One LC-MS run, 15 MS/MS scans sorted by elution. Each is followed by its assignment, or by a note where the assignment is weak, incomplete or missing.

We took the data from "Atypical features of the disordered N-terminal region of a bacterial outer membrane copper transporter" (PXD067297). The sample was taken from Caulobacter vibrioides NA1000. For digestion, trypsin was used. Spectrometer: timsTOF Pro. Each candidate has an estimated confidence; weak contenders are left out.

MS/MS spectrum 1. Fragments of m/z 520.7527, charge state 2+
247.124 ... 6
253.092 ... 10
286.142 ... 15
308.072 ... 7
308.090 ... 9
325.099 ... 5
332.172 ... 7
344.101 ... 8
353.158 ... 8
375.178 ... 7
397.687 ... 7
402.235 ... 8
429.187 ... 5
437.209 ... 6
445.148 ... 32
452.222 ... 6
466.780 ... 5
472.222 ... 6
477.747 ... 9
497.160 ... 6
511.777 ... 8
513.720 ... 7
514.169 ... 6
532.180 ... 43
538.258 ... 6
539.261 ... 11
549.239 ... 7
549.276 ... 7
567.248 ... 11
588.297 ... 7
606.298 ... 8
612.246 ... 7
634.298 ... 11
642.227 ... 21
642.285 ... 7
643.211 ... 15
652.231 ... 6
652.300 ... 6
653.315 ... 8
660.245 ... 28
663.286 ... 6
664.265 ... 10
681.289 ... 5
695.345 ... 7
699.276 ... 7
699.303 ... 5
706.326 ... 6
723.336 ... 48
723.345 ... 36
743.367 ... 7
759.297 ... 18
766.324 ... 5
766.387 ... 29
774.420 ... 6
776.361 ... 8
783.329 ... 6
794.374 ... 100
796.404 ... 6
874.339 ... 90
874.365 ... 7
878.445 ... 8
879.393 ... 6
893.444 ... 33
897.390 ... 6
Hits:
  ALDHTNAAVE, 0.99
Peak annotations: y2 at 247.124, b4 at 437.209, b5 at 538.258, b6 at 652.300, b7 at 723.345, b8 at 794.374, b8 2+ at 397.687, b9 at 893.444, b6-H2O at 634.298, b7-NH3 at 706.326, b8-H2O at 776.361, a7 at 695.345

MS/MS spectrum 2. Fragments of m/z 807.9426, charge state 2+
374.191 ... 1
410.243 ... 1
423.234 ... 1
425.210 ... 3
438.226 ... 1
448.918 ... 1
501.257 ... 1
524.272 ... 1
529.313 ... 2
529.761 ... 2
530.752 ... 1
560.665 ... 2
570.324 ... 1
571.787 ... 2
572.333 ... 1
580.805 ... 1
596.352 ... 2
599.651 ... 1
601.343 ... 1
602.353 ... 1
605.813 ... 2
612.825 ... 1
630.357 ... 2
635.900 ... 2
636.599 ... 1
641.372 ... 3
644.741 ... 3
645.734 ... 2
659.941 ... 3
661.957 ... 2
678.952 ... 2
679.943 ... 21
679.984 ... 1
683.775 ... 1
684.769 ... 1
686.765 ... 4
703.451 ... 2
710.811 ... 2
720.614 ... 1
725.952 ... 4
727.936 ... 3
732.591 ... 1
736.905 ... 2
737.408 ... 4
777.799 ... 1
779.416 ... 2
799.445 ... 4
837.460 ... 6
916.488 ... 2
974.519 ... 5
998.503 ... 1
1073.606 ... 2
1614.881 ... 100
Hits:
  AANVSVVHHVNQALR, 0.85
  other, 0.15
Peak annotations: y5 at 601.343, y7 at 837.460, y8 at 974.519, y9 at 1073.606, y11 2+ at 630.357, y13 2+ at 736.905, b7 at 641.372, b5-H2O at 425.210, p-NH3 2+ at 799.445, p at 1614.881

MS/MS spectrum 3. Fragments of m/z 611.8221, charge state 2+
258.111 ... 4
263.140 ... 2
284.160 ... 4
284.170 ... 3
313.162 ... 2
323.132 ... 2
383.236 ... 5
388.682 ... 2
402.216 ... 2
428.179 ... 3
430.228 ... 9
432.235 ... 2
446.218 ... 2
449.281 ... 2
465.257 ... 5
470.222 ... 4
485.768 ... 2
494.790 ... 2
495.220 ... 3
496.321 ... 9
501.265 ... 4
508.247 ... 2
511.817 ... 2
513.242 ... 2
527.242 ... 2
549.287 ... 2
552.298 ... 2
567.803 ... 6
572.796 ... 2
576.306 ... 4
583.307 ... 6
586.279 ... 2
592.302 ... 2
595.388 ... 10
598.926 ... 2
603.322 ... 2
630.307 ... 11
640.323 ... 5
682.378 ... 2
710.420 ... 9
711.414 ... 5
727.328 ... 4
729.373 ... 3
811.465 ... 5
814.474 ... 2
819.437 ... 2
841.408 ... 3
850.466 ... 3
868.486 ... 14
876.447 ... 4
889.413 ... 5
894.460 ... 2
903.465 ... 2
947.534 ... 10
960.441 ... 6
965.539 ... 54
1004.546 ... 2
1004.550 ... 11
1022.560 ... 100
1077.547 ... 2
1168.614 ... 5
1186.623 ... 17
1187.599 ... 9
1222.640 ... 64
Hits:
  AQ(+0.98)GPGTDVLVHK, 0.99
Peak annotations: y2 at 284.170, y3 at 383.236, y4 at 496.321, y5 at 595.388, y6 at 710.420, y7 at 811.465, y8 at 868.486, y9 at 965.539, y10 at 1022.560, y11 2+ at 576.306, b3 at 258.111, b8 at 727.328, y8-H2O at 850.466, y9-H2O at 947.534, y10-H2O at 1004.550, y11-NH3 2+ at 567.803, b6-H2O at 495.220, p-NH3 2+ at 603.322, p at 1222.640, int PGTDV at 470.222, int PGTDVL at 583.307

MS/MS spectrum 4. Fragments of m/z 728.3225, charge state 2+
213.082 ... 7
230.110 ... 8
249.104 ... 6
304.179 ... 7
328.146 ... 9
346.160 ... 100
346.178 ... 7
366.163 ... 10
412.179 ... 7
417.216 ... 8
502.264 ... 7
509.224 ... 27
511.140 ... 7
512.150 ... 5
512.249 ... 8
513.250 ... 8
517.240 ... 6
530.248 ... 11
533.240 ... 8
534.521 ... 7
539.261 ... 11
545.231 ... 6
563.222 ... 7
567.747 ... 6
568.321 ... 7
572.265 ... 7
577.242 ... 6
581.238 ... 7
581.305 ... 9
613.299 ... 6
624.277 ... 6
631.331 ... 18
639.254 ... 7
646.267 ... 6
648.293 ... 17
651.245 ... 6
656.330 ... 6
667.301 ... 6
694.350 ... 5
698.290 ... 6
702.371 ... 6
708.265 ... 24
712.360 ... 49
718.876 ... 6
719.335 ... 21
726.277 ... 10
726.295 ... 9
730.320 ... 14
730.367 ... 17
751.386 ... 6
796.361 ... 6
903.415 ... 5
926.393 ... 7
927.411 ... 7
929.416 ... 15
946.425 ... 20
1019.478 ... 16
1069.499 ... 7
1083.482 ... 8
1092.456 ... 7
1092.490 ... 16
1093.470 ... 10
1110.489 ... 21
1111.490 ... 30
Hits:
  GSGVQTTVGC(+57.02)YPTE, 0.90
Peak annotations: y2 at 249.104, y3 at 346.160, y4 at 509.224, y6 at 726.277, y8 at 926.393, b6 at 530.248, b8 at 730.367, b11 at 1110.489, y3-H2O at 328.146, y5-H2O at 651.245, y6-H2O at 708.265, b5-NH3 at 412.179, b6-H2O at 512.249, b7-H2O at 613.299, b8-H2O at 712.360, b10-H2O at 929.416, b11-H2O at 1092.490, b11-NH3 at 1093.470, a6 at 502.264

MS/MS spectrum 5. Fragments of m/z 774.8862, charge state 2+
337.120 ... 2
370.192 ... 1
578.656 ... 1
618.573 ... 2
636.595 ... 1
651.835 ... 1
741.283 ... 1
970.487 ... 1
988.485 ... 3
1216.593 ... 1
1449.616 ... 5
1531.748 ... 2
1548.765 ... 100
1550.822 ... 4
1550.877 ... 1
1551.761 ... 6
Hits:
  LSNGTRPFDIDDAK, 0.60
  other, 0.40
Peak annotations: b9 at 988.485, b11 at 1216.593, b9-H2O at 970.487, p at 1548.765

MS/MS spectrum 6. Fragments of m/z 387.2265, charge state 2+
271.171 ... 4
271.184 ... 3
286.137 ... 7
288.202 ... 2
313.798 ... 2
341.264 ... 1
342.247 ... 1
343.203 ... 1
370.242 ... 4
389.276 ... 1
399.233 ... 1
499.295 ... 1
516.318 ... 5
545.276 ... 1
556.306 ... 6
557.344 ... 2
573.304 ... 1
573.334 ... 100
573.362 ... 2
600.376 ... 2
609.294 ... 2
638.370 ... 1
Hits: no peptide assigned

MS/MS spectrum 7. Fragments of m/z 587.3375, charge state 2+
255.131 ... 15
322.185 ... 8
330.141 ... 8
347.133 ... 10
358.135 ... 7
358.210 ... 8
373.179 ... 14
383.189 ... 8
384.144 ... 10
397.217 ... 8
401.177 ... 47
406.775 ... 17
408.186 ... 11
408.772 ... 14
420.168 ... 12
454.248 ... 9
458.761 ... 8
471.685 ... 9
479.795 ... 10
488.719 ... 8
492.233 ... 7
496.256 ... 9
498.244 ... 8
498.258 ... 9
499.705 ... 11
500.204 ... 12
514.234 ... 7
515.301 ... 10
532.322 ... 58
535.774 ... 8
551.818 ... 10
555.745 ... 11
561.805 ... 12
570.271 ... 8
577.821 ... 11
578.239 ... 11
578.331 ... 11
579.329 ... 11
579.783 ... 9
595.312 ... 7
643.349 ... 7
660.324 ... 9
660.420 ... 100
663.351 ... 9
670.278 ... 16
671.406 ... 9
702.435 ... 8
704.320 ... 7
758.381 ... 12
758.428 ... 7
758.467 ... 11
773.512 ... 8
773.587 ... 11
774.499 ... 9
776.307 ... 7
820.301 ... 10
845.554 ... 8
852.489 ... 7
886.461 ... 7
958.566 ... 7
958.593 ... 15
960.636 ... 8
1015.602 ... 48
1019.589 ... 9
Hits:
  ASGNALKPIFR, 0.99
Peak annotations: y2 at 322.185, y4 at 532.322, y5 at 660.420, y6 at 773.512, y8 at 958.593, y8 2+ at 479.795, y9 at 1015.602, y10 2+ at 551.818, b4 at 330.141, b5 at 401.177, b9 at 852.489, y4-NH3 at 515.301, b5-NH3 at 384.144, b6-H2O at 496.256, p-H2O 2+ at 578.331, int PIF at 358.210

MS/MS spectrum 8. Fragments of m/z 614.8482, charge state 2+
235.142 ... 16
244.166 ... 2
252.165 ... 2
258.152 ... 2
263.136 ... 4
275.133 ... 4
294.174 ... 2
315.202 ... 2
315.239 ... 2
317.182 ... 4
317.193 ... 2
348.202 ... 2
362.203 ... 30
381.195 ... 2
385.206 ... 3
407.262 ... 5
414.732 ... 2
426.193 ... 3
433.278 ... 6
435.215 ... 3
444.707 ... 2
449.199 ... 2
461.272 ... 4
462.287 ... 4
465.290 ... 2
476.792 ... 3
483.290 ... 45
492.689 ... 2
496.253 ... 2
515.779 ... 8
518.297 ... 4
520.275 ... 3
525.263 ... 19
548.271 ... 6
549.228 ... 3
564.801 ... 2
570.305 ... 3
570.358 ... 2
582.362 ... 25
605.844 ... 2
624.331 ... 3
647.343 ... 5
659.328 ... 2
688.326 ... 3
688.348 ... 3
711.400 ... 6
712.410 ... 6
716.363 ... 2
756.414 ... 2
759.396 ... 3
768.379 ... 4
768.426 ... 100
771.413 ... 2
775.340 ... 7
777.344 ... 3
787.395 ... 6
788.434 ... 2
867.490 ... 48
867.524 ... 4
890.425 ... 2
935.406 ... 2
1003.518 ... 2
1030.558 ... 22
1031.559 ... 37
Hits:
  VVYVGEVPAAPK, 0.99
Peak annotations: y2 at 244.166, y3 at 315.202, y5 at 483.290, y6 at 582.362, y7 at 711.400, y8 at 768.426, y9 at 867.490, y10 at 1030.558, y10 2+ at 515.779, b3 at 362.203, b4 at 461.272, b5 at 518.297, b6 at 647.343, a4 at 433.278, p-H2O 2+ at 605.844, int VGEV at 385.206, int YVGE at 449.199

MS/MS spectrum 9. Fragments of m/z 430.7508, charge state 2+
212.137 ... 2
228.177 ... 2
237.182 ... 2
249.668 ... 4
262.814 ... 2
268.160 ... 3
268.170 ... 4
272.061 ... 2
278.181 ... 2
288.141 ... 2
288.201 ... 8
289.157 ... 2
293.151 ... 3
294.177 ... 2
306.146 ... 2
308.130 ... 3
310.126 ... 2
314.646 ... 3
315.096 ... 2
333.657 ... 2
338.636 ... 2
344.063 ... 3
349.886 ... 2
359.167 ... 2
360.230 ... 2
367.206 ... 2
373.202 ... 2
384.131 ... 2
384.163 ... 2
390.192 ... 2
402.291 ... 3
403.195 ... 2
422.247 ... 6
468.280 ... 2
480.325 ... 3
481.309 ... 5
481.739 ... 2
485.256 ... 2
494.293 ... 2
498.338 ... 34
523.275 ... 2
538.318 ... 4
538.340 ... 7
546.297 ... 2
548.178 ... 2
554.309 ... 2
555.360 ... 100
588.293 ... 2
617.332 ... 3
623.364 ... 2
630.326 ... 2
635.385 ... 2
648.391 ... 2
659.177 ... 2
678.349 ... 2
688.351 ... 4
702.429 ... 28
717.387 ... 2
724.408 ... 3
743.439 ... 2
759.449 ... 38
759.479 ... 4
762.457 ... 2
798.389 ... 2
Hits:
  TGFGPILR, 0.99
Peak annotations: y2 at 288.201, y4 at 498.338, y5 at 555.360, y5 2+ at 278.181, y6 at 702.429, y7 at 759.449, b3 at 306.146, y4-H2O at 480.325, y4-NH3 at 481.309, y5-NH3 at 538.340

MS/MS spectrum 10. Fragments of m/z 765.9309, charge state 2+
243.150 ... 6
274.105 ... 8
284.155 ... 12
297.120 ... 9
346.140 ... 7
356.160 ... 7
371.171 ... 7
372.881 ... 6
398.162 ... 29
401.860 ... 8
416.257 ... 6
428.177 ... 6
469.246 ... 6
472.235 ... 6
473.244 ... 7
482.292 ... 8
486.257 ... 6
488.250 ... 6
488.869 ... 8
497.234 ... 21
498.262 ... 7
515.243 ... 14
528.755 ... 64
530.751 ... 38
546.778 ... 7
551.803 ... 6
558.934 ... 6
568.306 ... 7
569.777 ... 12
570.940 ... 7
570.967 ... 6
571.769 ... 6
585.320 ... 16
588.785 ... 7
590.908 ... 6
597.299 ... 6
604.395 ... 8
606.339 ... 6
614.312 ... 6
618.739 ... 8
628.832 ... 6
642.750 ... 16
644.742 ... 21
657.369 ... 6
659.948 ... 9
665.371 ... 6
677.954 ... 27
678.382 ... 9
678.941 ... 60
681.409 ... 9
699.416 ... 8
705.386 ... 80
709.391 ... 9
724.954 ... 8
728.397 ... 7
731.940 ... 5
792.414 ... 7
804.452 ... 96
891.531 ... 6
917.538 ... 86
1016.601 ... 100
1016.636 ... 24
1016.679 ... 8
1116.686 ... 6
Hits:
  AATGDVVLVTSTGIAR, 0.90
Peak annotations: y4 at 416.257, y7 at 705.386, y8 at 804.452, y9 at 917.538, y10 at 1016.601, b6 at 515.243, b7 at 614.312, b5-H2O at 398.162, b6-H2O at 497.234, b8-H2O at 709.391

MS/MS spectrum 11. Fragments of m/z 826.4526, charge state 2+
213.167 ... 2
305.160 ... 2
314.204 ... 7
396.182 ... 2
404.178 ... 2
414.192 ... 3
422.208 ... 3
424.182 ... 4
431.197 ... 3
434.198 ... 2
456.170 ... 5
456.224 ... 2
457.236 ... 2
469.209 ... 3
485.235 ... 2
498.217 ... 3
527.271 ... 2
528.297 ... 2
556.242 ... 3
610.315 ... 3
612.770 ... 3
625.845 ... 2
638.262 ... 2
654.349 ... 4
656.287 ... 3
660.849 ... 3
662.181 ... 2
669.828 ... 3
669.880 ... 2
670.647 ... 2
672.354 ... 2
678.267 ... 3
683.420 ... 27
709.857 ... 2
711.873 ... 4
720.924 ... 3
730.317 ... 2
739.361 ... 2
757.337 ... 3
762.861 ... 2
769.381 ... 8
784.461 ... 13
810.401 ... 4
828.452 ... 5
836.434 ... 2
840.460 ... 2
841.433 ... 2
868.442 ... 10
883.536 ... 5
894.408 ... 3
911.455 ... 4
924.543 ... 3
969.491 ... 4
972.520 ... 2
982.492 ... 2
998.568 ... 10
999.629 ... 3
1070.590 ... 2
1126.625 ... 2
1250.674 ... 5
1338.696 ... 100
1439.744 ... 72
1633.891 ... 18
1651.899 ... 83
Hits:
  IVTPDGADVTPGAVLAR, 0.90
Peak annotations: y7 at 683.420, y8 at 784.461, y9 at 883.536, y10 at 998.568, y12 at 1126.625, y14 at 1338.696, y15 at 1439.744, b3 at 314.204, b7 at 654.349, b8 at 769.381, b9 at 868.442, b10 at 969.491, y14-H2O 2+ at 660.849, y15-NH3 2+ at 711.873, p at 1651.899, int PDGAD at 456.170

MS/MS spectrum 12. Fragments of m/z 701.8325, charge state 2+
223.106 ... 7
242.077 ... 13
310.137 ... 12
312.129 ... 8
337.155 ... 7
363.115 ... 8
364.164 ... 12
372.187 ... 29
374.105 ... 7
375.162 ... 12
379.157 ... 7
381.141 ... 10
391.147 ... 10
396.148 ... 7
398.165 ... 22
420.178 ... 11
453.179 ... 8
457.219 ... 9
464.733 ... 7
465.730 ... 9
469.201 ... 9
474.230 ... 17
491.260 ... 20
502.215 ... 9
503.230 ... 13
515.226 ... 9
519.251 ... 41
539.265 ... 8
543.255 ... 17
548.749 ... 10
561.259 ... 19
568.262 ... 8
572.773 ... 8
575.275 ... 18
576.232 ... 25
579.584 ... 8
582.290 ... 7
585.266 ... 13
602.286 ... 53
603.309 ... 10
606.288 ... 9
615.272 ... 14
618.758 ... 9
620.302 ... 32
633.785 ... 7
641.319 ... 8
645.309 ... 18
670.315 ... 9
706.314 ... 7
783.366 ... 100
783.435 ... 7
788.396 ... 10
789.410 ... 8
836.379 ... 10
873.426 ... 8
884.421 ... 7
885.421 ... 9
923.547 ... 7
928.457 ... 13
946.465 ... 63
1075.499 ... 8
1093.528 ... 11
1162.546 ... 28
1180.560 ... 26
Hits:
  FTGNVTPATGFSFG, 0.85
  other, 0.15
Peak annotations: y2 at 223.106, y3 at 310.137, y6 at 615.272, y8 at 783.366, y9 at 884.421, b5 at 519.251, b6 at 620.302, b8 at 788.396, b10 at 946.465, b11 at 1093.528, b12 at 1180.560, b6-H2O at 602.286, b10-H2O at 928.457, b12-H2O at 1162.546, a5 at 491.260, int TGNV at 372.187, int PATGF at 474.230

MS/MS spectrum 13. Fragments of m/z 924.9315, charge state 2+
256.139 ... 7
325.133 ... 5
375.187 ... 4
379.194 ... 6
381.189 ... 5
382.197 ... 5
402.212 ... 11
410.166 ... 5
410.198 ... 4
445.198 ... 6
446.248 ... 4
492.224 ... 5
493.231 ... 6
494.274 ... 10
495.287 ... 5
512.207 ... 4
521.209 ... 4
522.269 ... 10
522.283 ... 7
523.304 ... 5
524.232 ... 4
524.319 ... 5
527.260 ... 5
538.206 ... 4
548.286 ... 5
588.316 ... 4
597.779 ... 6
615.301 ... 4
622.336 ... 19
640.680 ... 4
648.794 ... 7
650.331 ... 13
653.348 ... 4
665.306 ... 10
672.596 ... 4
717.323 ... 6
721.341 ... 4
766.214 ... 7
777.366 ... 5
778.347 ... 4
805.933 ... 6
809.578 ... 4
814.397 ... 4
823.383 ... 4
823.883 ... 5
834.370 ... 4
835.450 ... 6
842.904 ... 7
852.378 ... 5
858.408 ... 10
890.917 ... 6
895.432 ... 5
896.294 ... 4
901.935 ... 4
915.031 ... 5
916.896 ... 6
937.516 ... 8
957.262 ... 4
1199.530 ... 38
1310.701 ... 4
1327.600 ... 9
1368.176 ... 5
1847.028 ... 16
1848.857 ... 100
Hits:
  GFGFIQPEDGGQDVFVH, 0.75
  other, 0.25
Peak annotations: y3 at 402.212, y8 at 858.408, y11 at 1199.530, y12 at 1327.600, b5 at 522.269, b6 at 650.331, a5 at 494.274, a6 at 622.336, p at 1848.857

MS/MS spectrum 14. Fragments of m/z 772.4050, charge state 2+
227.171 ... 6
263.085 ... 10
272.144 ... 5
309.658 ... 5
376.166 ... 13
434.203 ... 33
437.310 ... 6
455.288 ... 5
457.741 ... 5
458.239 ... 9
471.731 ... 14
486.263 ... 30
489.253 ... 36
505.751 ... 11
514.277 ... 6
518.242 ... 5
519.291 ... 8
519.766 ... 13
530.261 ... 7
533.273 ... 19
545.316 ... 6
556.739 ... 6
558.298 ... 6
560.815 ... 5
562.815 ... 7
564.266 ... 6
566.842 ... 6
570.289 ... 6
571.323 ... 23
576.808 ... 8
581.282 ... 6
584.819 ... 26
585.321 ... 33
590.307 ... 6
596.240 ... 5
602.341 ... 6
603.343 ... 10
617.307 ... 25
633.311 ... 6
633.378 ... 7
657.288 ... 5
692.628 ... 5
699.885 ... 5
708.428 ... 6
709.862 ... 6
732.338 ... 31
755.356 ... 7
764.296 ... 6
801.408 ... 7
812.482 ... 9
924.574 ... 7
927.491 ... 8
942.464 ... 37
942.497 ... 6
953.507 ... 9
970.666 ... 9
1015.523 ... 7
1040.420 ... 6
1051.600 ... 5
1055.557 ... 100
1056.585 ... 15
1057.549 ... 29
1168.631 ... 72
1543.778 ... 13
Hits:
  SKGNVMDPLILIDE, 0.99
Peak annotations: y2 at 263.085, y3 at 376.166, y4 at 489.253, y5 at 602.341, y7 at 812.482, y8 at 927.491, b5 at 486.263, b6 at 617.307, b7 at 732.338, b9 at 942.464, b9 2+ at 471.731, b10 at 1055.557, b11 at 1168.631, b11 2+ at 584.819, b10-NH3 2+ at 519.766, int LI at 227.171, int PLIL at 437.310, b11 2+ isotope at 585.321

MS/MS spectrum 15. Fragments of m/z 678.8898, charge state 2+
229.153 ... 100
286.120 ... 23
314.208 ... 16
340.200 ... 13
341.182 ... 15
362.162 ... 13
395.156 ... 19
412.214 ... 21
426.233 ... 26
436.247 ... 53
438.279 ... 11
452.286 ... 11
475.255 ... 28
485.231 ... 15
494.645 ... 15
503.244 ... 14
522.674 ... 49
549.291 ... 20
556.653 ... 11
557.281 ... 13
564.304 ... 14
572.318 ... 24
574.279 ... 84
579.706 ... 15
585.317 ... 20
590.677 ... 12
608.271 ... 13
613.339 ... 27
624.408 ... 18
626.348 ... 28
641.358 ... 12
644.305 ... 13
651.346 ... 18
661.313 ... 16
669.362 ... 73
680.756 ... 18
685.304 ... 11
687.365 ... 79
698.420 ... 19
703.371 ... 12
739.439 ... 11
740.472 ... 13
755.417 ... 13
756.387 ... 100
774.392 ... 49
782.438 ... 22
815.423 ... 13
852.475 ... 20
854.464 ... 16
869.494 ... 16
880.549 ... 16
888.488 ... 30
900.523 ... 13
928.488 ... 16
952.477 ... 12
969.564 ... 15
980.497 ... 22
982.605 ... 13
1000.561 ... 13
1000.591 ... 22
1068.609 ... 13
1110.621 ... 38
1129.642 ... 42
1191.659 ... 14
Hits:
  LSGSSAALSIIQPL, 0.90
Peak annotations: y2 at 229.153, b6 at 503.244, b7 at 574.279, b8 at 687.365, b9 at 774.392, b11 at 1000.561, y4-H2O at 452.286, b6-H2O at 485.231, b9-H2O at 756.387, int LSI at 314.208